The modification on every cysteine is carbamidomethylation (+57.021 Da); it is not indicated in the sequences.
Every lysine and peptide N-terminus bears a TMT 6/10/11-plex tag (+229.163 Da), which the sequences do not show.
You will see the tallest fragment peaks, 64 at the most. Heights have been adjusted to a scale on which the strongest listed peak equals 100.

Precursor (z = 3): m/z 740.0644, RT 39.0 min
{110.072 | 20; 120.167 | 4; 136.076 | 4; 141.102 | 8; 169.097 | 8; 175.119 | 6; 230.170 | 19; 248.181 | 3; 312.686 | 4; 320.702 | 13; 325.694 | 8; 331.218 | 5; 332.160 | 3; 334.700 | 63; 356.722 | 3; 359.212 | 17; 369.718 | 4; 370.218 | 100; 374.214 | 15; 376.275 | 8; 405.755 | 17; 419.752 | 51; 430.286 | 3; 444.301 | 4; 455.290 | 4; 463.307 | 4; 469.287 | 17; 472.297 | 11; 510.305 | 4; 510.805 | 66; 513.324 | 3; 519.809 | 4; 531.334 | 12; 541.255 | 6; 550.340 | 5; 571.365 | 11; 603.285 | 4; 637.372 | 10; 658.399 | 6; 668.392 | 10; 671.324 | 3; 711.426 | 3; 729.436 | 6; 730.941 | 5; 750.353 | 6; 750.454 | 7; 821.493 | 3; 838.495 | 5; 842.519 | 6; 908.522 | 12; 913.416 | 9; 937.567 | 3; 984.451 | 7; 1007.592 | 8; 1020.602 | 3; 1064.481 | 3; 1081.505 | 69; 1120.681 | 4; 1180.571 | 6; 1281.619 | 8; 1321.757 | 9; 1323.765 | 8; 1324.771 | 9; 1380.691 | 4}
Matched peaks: 370.218 is b(5)++; 1081.505 is y(9)+; 510.805 is b(8)-H2O++; 334.700 is b(4)++; 419.752 is b(6)++; 110.072 is immonium H; 230.170 is whole tag; 469.287 is b(7)++; 374.214 is y(3)+; 531.334 is b(3)+; 668.392 is b(4)+; 913.416 is y(7)+; 169.097 is internal PA; 325.694 is b(4)-H2O++; 1281.619 is y(11)+; 141.102 is internal PA-CO; 984.451 is y(8)+; 175.119 is y(1)+; 1180.571 is y(10)+; 541.255 is y(9)++; 750.353 is y(6)+; 838.495 is b(6)+; 331.218 is b(1)+; 1380.691 is y(12)+; 136.076 is immonium Y; 519.809 is b(8)++; 603.285 is y(5)+; 332.160 is internal PAY; 430.286 is b(2)+; 1020.602 is b(8)-H2O+; 1064.481 is y(9)-NH3+; 937.567 is b(7)+; 513.324 is b(3)-H2O+
Assignment: TVTHAVVTVPAYFNDAQR
ID confidence: 99%
Modifications: only the fixed ones
Formula: C97[13C]4H157N26[15N]O29
Theoretical neutral mass: 2217.1745 Da
Explained intensity: 72%
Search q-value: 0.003
Precursor neutral mass: 2217.171 Da

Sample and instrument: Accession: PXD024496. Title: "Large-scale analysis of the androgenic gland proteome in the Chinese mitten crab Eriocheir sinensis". The sample was prepared from Eriocheir sinensis. Recorded for this sample: material: androgenic gland. Proteins were proteolysed with trypsin. The instrument was Q Exactive HF, and the fragmentation method was HCD.